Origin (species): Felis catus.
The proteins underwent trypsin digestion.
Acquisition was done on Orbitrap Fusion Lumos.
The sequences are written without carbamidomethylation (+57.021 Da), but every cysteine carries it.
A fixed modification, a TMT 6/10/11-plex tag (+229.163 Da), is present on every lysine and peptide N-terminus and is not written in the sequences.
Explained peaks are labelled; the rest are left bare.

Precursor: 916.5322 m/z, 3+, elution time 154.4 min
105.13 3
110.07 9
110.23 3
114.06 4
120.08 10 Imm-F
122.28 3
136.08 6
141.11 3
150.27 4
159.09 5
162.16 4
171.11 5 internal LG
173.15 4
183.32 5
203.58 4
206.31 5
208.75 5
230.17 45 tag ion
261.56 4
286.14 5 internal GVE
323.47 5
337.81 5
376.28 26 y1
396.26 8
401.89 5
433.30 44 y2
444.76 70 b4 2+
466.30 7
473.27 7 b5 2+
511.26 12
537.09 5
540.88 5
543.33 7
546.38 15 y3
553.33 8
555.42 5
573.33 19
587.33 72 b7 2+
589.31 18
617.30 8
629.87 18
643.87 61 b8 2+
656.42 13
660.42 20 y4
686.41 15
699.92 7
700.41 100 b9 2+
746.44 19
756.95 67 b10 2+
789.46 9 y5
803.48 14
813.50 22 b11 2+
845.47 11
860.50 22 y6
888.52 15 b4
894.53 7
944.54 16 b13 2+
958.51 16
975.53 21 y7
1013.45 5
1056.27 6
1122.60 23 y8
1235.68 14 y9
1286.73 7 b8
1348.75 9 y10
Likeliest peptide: GEKN[Deamidated]GVEILLLFDAENLGK
Posterior probability: 0.98
Runners-up: none in contention
Modifications: deamidation on N4
Share of listed intensity explained: 69%
Bond coverage: 14 of 18
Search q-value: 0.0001
Species: Felis catus
Precursor neutral mass: 2746.575 Da